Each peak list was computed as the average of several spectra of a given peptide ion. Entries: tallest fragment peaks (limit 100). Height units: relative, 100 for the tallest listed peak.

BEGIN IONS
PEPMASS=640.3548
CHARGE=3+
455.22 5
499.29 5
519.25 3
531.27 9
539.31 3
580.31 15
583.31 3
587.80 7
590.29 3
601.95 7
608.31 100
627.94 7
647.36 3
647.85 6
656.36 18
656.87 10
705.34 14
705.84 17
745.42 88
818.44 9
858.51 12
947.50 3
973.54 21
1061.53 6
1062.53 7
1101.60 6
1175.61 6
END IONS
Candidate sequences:
  HASAAGLPLQDLPFGIGVR	90%
Modifications: none; Molecular formula: C87H139N25O24; Calculated monoisotopic mass: 1918.0425 Da
Fragment ions: y(7) at 745.42, y(8) at 858.51, y(9) at 973.54, y(10) at 1101.60, y(12)++ at 656.36, b(7) at 608.31, b(8) at 705.34, b(9) at 818.44, b(11) at 1061.53, b(11)++ at 531.27, b(12)++ at 587.80, y(12)-H2O++ at 647.36, y(12)-NH3++ at 647.85, b(7)-H2O at 590.29, a(7) at 580.31, y(12)++ isotope at 656.87, b(11) isotope at 1062.53

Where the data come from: Sampled organism(s): Zea mays. The data were collected using CID fragmentation.